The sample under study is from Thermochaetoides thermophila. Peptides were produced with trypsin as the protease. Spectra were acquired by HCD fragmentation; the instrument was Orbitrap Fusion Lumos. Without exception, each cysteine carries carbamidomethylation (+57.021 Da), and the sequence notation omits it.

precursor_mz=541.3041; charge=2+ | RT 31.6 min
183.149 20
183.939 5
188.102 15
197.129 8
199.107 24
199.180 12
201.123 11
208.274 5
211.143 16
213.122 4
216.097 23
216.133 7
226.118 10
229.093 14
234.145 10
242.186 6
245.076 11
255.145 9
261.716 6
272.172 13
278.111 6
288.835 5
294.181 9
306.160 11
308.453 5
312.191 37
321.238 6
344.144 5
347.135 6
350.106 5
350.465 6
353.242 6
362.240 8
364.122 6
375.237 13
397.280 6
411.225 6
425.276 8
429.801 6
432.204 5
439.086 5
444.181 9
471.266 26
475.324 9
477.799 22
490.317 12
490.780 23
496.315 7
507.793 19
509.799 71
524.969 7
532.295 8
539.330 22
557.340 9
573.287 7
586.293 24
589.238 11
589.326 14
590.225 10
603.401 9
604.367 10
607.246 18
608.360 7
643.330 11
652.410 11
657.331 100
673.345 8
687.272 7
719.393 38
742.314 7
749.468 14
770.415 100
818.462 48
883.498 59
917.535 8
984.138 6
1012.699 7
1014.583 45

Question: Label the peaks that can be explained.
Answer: y2 +PR 272.172, y4 +AQ 471.266, y5 +D 586.293, y6 +A 657.331, y7 +L 770.415, y8 +L 883.498, y9++ +P 490.780, b2 +TP 199.107, b3 +L 312.191, b4 +L 425.276, b5 +A 496.315, y2-NH3 255.145, b3-H2O 294.181, a4 397.280, parent-H2O++ 532.295

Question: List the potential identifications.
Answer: TPLLADAQPR (99%)
Another precursor seems to contribute: NTNNYPVVDELKSK, charge 3, m/z 540.95; its peaks: b2 216.097, y2 234.145, y3 362.240, b4 444.181, y4 475.324, y5 604.367, b5 607.246, y6 719.393, y7 818.462, y8 917.535, y9 1014.583